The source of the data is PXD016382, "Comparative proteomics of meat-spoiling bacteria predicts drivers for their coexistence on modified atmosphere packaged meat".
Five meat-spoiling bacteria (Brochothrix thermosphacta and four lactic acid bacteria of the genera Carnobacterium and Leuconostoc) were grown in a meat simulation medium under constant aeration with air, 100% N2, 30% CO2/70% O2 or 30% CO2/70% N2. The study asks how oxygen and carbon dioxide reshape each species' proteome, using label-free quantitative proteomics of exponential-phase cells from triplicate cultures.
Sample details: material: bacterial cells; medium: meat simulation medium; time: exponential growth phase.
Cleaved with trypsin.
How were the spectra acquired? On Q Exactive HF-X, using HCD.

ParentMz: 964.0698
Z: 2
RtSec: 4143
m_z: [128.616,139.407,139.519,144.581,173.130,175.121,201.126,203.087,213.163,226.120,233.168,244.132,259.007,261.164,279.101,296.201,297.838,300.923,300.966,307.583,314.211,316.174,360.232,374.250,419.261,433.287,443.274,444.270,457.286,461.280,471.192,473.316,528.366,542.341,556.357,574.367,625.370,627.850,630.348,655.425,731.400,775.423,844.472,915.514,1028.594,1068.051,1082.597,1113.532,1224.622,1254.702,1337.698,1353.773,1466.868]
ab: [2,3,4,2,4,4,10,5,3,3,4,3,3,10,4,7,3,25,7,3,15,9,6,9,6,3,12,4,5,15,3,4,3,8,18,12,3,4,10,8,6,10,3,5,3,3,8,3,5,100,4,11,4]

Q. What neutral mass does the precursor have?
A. 1926.125 Da. Working: subtract the proton mass 1.00728 from the m/z, then multiply by 2.

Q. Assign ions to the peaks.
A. 175.121 y1 +R, 630.348 y5, 731.400 y6 +T, 844.472 y7 +L, 915.514 y8 +A, 1028.594 y9 +I, 1254.702 y11 +PE, 627.850 y11 2+, 1353.773 y12 +V, 1466.868 y13 +L, 201.126 b2 +TV, 314.211 b3 +L, 461.280 b4 +F, 574.367 b5 +L, 296.201 b3-H2O, 443.274 b4-H2O, 556.357 b5-H2O, 655.425 b6-H2O, 173.130 a2, 433.287 a4, 213.163 int VL, 226.120 int PQ, 233.168 int LF-CO, 261.164 int LF, 360.232 int VLF, 374.250 int LFL, 457.286 int FLVP, 473.316 int VLFL

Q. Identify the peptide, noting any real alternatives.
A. TVLFLVPEIALTPQMVR
Match confidence: 0.99

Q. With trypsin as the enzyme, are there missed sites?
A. No missed sites.

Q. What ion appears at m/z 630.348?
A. m/z 630.348 is labelled y5, which refers to the last 5 residues (PQMVR), charge 1+.

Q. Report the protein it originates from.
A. Replication restart protein PriA (priA, A0AB35FZ05, Leuconostoc gelidum), residues 320 to 336; the same sequence is also encoded elsewhere (other genes: 1).